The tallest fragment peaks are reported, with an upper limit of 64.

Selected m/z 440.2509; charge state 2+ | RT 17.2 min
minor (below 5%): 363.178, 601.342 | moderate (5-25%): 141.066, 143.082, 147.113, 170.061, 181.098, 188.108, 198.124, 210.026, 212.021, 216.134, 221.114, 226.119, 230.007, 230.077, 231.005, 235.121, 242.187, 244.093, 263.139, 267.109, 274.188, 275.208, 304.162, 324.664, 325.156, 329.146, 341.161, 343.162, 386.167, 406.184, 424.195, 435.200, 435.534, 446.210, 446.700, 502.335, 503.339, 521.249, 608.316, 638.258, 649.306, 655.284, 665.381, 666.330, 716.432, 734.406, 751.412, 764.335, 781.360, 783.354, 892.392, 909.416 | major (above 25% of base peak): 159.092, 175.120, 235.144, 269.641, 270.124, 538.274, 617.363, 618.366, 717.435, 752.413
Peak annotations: y1 +K 147.113, y2 +K 275.208, y4 +NL 502.335, y5 +D 617.363, y6 +V 716.432, b2 +YV 263.139, a2 235.144
Call: YVDNLKK
Confidence: 90%
Calculated monoisotopic mass: 878.4862 Da | Error: +1.2 ppm | Bond coverage: 5 of 6 | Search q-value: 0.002 | Protein's organism: Chlamydomonas reinhardtii | Order taken from the database: N4-L5

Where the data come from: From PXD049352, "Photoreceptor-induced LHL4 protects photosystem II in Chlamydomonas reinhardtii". organism=Chlamydomonas reinhardtii. Digestion protease: trypsin. These spectra were measured on Orbitrap Exploris 480.